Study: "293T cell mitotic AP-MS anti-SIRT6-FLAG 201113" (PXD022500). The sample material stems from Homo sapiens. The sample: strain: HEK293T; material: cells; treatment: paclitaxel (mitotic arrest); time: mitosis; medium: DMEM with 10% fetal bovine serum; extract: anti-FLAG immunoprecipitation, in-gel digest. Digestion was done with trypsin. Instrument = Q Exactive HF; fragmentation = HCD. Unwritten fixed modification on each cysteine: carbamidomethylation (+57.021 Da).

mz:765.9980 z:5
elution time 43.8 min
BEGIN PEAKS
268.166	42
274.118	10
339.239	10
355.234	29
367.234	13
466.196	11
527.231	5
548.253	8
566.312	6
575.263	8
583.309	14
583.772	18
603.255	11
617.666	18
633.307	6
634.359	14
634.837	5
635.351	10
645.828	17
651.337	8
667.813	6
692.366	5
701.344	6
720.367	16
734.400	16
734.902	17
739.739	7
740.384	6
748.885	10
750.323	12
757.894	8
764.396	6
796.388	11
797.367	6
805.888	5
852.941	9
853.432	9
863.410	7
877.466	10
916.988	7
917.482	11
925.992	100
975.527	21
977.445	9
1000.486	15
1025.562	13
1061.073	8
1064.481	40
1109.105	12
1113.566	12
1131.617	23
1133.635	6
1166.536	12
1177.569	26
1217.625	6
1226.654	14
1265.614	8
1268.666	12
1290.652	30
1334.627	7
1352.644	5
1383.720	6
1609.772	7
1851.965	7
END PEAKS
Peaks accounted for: 634.359 y5, 1131.617 y10, 566.312 y10++, 1268.666 y11, 634.837 y11++, 1383.720 y12, 692.366 y12++, 748.885 y13++, 877.466 y16++, 925.992 y17++, 617.666 y17+++, 975.527 y18++, 1109.105 y21++, 739.739 y21+++, 764.396 b7, 548.253 b10++, 1166.536 b11, 583.772 b11++, 1265.614 b12, 633.307 b12++, 1352.644 b13, 1609.772 b15, 740.384 y13-NH3++, 916.988 y17-H2O++, 917.482 y17-NH3++, 575.263 b11-NH3++, 1334.627 b13-H2O, 667.813 b13-H2O++, 796.388 b15-H2O++, 268.166 PAV internal, 274.118 SW internal, 367.234 PAVV internal, 583.309 PGSLID internal
Candidate: INNAHTIGCNAVSWAPAVVPGSLIDHPSGQKPNYIK (probable)
Modifications: only the fixed ones | Chemical formula: C170H265N49O50S | Theoretical neutral mass: 3824.9421 Da | Share of listed intensity explained: 53% | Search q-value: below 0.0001 | Protein: Protein SEC13 homolog (SEC13, P55735) | Organism: Homo sapiens | Order not fixed by the main ion series: I1-I7, G8-N10, W14-A15, P16-V18, G21-L23, P27-K31, P32-K36